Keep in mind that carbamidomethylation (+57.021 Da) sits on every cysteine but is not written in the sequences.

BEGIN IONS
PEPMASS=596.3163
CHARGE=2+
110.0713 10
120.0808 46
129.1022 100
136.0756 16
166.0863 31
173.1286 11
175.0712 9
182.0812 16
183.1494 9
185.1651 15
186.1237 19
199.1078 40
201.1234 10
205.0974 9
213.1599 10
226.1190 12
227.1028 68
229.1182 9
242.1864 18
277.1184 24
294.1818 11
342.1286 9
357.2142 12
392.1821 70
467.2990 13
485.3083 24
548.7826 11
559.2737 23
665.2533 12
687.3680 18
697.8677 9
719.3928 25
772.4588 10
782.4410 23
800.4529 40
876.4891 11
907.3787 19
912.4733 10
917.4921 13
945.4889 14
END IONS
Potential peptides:
* DSLKDKIPEF, 0.98
Chemical formula: C54H86N12O18 | Monoisotopic mass: 1190.6183 Da | Explained intensity: 40% | Bonds covered: 5 of 9 | Species: Caenorhabditis elegans | Stretches of unproven order: D1-L3, K4-D5, P8-E9
Fragment matches:
ion	m/z
immonium F	120.0808
y1	166.0863
a2	175.0712
y2-18	277.1184
int LKD	357.2142
y3	392.1821
int LKDK	485.3083
b5	559.2737
b6	687.3680
a7	772.4588
b7-18	782.4410
b7	800.4529
y7	876.4891

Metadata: The sample is from Caenorhabditis elegans. Recorded for this sample: strain: syp-4::ha(ie29); gfp::cosa-1(meIs8); genotype: HA-tagged SYP-4, GFP-tagged COSA-1; material: meiotic nuclei from germline; time: young adult (48 hours after L1); medium: peptone-enriched nematode growth medium with E. coli OP50; treatment: bait: anti-HA antibody (SYP-4::HA); extract: anti-HA immunoprecipitation, in-gel digestion. Digestion was done with chymotrypsin.